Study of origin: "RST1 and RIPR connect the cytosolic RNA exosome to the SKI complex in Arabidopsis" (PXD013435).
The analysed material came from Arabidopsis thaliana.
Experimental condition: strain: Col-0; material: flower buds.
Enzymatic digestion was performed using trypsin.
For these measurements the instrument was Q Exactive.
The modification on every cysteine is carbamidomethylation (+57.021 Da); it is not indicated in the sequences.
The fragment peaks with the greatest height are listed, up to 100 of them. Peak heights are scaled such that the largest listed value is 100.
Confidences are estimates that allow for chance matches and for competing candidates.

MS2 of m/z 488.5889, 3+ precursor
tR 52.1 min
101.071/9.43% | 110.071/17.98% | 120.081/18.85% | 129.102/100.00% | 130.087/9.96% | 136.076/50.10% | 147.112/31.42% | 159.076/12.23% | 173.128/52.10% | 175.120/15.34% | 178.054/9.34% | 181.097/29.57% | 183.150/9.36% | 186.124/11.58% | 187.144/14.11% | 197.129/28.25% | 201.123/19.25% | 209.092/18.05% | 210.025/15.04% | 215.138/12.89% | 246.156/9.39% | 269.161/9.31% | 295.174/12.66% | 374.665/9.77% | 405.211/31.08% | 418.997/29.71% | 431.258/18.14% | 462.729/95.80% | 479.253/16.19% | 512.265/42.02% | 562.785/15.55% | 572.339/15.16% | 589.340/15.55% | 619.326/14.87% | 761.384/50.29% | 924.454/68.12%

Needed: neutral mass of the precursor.
By the relation M = (m/z − 1.00728) × 3, M is 1462.745 Da.

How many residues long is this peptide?
It has 13 residues.

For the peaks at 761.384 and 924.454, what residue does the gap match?
For a gap of 163.070, the match is tyrosine (Y), with residue mass 163.063.

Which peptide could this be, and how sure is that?
1. EPLTVYGDGKQTR (prob. 99%)

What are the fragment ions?
101.071: Imm-Q | 136.076: Imm-Y | 173.128: internal TV-CO | 175.120: y1 | 186.124: internal GK | 187.144: internal LT-CO | 197.129: internal LT-H2O | 201.123: internal TV | 209.092: b2-H2O | 215.138: internal LT | 295.174: y5^2 | 462.729: y8^2 | 512.265: y9^2 | 562.785: y10^2 | 589.340: y5 | 619.326: y11^2 | 761.384: y7 | 924.454: y8

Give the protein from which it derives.
UDP-glucuronic acid decarboxylase 2 (UXS2, Q9LZI2), residues 315 to 327; it is shared, with other genes numbering 6.